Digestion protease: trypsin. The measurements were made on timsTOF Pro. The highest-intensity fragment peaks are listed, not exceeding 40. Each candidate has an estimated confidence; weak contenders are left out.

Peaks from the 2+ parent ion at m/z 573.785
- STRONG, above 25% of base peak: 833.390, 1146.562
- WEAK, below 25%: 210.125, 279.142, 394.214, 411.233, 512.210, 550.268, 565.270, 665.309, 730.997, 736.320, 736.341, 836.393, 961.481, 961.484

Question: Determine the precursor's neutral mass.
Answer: Result 1145.555 Da; calc: (m/z − 1.00728) × 2.

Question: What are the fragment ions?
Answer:
* 394.214 = b4-NH3
* 411.233 = b4
* 512.210 = internal PADNN
* 550.268 = y4
* 565.270 = precursor-NH3^2
* 665.309 = y5
* 736.341 = y6
* 833.390 = y7
* 961.484 = y8
* 1146.562 = precursor

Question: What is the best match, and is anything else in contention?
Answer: NAKPADNNFR (firm)

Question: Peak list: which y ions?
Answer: y4, y5, y6, y7 and y8.

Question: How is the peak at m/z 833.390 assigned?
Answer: The peak at m/z 833.390 comes from y7, that is, the last 7 residues (PADNNFR), charge 1+.

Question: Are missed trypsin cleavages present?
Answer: Missed cleavages: none.